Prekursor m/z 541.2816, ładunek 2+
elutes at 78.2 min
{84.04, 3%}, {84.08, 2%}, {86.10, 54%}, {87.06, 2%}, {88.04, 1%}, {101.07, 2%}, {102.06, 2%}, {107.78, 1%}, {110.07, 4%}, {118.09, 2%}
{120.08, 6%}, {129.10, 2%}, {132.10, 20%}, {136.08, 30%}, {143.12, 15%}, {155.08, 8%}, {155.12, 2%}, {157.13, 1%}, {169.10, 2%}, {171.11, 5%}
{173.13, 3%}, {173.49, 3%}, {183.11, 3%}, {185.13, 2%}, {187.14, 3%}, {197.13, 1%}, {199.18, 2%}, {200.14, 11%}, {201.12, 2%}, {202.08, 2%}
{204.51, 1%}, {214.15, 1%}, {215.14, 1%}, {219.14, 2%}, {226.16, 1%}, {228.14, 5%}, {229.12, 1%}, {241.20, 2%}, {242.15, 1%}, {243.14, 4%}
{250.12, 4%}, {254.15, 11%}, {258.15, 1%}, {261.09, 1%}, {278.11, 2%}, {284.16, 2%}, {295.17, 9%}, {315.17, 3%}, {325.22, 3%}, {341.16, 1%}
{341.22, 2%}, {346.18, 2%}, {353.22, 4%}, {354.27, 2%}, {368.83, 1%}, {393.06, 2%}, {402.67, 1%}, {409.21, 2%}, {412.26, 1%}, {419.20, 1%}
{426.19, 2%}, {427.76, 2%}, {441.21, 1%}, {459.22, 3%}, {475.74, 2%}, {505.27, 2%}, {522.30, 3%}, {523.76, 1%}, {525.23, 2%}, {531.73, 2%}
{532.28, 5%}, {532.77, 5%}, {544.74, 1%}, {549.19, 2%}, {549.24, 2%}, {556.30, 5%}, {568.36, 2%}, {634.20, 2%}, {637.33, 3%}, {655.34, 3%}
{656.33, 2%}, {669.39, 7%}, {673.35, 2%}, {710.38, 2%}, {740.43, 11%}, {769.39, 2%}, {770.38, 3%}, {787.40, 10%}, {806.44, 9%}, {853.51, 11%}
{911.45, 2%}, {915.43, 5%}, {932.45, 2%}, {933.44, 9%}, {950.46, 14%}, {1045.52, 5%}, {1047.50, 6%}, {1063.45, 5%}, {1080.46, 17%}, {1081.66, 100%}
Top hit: GLSNSTLNYL 0.99
Modifications: none | Formula: C47H76N12O17 | Calculated monoisotopic mass: 1080.5451 Da | Share of listed intensity explained: 39% | Cleavages seen: 8 of 9 | Protein: LIM domain-binding protein 1 (LDB1, Q86U70) | Protein positions: 234-243 | Species: Homo sapiens | Neutral mass: 1080.549 Da
Ion assignments: 86.10: Imm-L/I, 136.08: Imm-Y, 132.10: y1, 143.12: a2, 950.46: b9, 787.40: b8, 295.17: y2, 933.44: b9-NH3, 171.11: b2, 532.77: prec-NH3++, 532.28: prec-H2O++, 770.38: b8-NH3, 315.17: int. LSN, 459.22: b5, 522.30: y4, 655.34: b7-H2O, 911.45: y8, 932.45: b9-H2O, 656.33: b7-NH3, 87.06: Imm-N, 710.38: y6, 673.35: b7, 409.21: y3, 505.27: y4-NH3, 769.39: b8-H2O, 258.15: b3, 441.21: b5-H2O

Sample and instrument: Organism(s): Homo sapiens. Conditions of this sample: run type: fraction series; strain: SK-N-MC expressing HLA-A*02:01; material: cells; health: Ewing sarcoma; treatment: untreated; extract: HLA class I peptides (bb7.2 immunoprecipitation); fraction: 2. The peptides under study were measured in the absence of a protease digestion step. Mass spectrometer used: Orbitrap Fusion.